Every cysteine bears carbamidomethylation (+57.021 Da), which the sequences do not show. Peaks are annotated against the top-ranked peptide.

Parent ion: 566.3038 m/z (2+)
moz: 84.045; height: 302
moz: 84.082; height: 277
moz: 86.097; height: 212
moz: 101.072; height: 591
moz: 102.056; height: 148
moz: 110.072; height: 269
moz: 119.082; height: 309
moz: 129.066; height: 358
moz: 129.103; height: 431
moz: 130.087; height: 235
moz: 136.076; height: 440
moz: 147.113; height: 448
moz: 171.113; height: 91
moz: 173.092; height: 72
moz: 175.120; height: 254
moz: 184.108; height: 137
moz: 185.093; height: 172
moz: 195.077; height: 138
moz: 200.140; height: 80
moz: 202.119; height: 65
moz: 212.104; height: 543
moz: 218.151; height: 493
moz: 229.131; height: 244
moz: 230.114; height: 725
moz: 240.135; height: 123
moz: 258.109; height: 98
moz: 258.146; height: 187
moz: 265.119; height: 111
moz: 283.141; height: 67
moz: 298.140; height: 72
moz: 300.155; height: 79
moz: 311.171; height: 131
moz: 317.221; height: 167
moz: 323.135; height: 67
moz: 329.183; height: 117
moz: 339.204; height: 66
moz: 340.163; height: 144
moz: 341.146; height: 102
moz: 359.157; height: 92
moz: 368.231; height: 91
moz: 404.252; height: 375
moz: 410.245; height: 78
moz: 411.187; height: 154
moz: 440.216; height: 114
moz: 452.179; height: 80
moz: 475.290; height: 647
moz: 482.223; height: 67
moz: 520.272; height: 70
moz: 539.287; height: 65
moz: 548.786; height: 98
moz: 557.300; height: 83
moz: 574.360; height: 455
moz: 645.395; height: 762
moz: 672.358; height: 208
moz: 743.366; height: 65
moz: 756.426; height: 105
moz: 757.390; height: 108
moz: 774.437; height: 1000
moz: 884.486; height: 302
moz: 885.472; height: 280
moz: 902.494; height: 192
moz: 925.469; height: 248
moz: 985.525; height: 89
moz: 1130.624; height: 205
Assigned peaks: 84.045 immonium E-H2O; 84.082 immonium K-NH3; 101.072 a2; 102.056 immonium E; 129.066 b2; 129.103 y1-H2O; 130.087 y1-NH3; 147.113 y1; 171.113 AV internal; 173.092 AT internal; 200.140 y2-H2O; 202.119 a3; 212.104 b3-H2O; 218.151 y2; 230.114 b3; 240.135 VAS-H2O internal; 258.109 QE internal; 258.146 VAS internal; 300.155 EAV internal; 317.221 y3; 329.183 AVAS internal; 340.163 b4-H2O; 341.146 b4-NH3; 359.157 TQE internal; 404.252 y4; 475.290 y5; 557.300 precursor-H2O^2; 574.360 y6; 645.395 y7; 756.426 y8-H2O; 774.437 y8; 884.486 y9-H2O; 885.472 y9-NH3; 902.494 y9; 985.525 y10-H2O
Sequence: GATQEAVASVAK
Match confidence: very strong
Other contenders: none in contention
Elemental formula: C47H82N14O18
Explained intensity: 70%
Cleavages seen: 10 of 11
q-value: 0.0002
Protein: DUF3558 domain-containing protein (SRIMR7_21605, A0ABY3Z5E9)
Position in protein: 227-238
Taxon: Streptomyces rimosus
Precursor neutral mass: 1130.593 Da
Stretches of unproven order: G1-A2

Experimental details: Origin (species): Streptomyces rimosus subsp. rimosus. The digesting enzyme was trypsin. Measured on Q Exactive HF. Fragment peaks have been charge-reduced to 1+ wherever their charge could be determined.